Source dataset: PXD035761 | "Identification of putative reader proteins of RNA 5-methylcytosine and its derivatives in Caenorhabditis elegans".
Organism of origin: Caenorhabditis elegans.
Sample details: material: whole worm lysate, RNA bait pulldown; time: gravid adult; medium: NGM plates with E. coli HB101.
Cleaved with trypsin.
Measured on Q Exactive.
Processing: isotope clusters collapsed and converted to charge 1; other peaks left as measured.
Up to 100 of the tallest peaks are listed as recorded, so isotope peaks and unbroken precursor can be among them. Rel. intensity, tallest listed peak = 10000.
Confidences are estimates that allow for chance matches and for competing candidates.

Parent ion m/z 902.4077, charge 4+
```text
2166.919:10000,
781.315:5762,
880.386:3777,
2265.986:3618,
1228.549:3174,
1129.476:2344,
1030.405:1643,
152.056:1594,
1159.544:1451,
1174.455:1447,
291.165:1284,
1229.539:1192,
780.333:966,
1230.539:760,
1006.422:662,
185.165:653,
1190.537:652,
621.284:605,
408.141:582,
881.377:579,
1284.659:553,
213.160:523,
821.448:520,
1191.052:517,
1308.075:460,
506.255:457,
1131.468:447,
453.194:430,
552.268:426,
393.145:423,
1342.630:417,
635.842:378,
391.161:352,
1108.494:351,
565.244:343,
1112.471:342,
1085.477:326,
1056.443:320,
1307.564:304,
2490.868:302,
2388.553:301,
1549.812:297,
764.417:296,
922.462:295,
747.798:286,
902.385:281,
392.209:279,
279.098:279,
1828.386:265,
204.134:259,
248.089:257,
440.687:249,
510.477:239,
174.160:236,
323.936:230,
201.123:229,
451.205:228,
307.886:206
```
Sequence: GGYDQGPPEEVVLVGVFSHQC(cam)QDDIVC(cam)N(deam)NTSGK
Match confidence: highly likely, 85%
Alternatives: GGYDQGPPEEVVLVGVFSHQC(cam)QDDIVC(cam)NN(deam)TSGK (less likely, 5%)
Localization is not certain.
Chemical formula: C152H232N42O56S2 | Precursor error: -0.6 ppm | Explained intensity: 68% | Cleavages seen: 15 of 32 | Protein: Probable H/ACA ribonucleoprotein complex subunit 1-like protein (garr-1, Q9TYK1) | Taxon: Caenorhabditis elegans | Neutral mass: 3605.602 Da | Order not fixed by the main ion series: G1-D4, Q5-E10, G15-D23, G32-K33
Fragment ions (top candidate): y2 at 204.13; y3 at 291.17; y4 at 392.21; y5 at 506.26; y6 at 621.28; y7 at 781.32; y7²⁺ at 391.16; y8 at 880.39; y10 at 1108.49; y19 at 2166.92; y20 at 2265.99; b4 at 393.15; b10 at 1030.41; b11 at 1129.48; b12 at 1228.55; b24²⁺ at 1307.56; y13-NH3²⁺ at 747.80; int VL-CO at 185.17; int VL at 213.16; int YD at 279.10; int PPEE at 453.19; int PPEEV at 552.27; b24²⁺ iso1 at 1308.08